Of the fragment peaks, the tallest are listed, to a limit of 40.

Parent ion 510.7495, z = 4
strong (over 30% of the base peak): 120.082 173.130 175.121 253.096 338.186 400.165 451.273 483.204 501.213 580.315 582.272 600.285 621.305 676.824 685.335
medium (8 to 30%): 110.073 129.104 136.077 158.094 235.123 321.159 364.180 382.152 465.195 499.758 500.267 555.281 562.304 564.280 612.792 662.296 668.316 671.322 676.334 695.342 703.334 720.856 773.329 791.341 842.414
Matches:
  N(deam)HFTVAQNERFDEIYR - 99%
Modifications: deamidation on N1 | Elemental formula: C90H130N26O29 | Error: +9.4 ppm | Explained intensity: 85% | Organism: Homo sapiens | Measured neutral mass: 2038.969 Da | Order taken from the database: N1-H2
Interpreted peaks:
* 110.07 = Imm-H
* 120.08 = Imm-F
* 136.08 = Imm-Y
* 158.09 = y1-NH3
* 175.12 = y1
* 253.10 = b2
* 321.16 = y2-NH3
* 338.19 = y2
* 382.15 = b3-H2O
* 400.17 = b3
* 451.27 = y3
* 483.20 = b4-H2O
* 499.76 = y7++
* 501.21 = b4
* 555.28 = y8-H2O++
* 562.30 = y4-H2O
* 564.28 = y8++
* 580.32 = y4
* 582.27 = b5-H2O
* 600.29 = b5
* 612.79 = y9-NH3++
* 621.31 = y9++
* 671.32 = b6
* 676.33 = y10-H2O++
* 676.82 = y10-NH3++
* 685.34 = y10++
* 695.34 = y5
* 720.86 = y11++
* 842.41 = y6

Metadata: In terms of species, the sample is from Homo sapiens. The sample was digested using trypsin. The method of fragmentation was HCD.